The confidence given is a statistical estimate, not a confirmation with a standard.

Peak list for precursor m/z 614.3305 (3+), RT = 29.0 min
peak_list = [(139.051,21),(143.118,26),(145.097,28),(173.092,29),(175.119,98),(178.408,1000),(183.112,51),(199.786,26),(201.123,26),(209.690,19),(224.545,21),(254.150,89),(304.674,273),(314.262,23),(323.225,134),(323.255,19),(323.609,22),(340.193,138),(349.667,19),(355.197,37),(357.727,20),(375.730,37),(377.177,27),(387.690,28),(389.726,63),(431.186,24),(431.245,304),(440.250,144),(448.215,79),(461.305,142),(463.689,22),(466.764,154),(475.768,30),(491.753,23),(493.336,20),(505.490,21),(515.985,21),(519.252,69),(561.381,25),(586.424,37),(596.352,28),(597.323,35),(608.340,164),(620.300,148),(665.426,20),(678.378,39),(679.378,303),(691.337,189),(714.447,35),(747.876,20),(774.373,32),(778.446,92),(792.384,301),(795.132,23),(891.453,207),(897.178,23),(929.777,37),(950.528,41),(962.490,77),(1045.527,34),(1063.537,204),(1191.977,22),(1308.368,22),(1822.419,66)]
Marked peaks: 175.119 y1, 377.177 y3, 448.215 y4, 519.252 y5, 620.300 y6, 691.337 y7, 792.384 y8, 891.453 y9, 962.490 y10, 1063.537 y11, 461.305 b2, 608.340 b3, 679.378 b4, 778.446 b5, 950.528 b7, 431.186 y4-NH3, 774.373 y8-H2O, 387.690 y8-H2O^2, 1045.527 y11-H2O, 714.447 b5-CH4SO, 145.097 internal TA-CO, 173.092 internal TA, 183.112 internal VT-H2O, 201.123 internal VT
Interpretation: [TMTpro]-GVM[Oxidation]AVTAVTATAASDR
Confidence: confident
Molecular formula: C70[13C]7H134N20[15N]2O27S | Precursor error: +0.6 ppm | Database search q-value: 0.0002 | From protein: Hepatoma-derived growth factor-related protein 2 (HDGFL2, Q7Z4V5) | Position in protein: 124-139 | Species: Homo sapiens

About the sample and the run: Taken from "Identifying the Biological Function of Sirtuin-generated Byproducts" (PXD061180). The sample was prepared from Homo sapiens. Enzymatic digestion was performed using trypsin. Spectra were acquired by HCD fragmentation; the instrument was Orbitrap Fusion Lumos.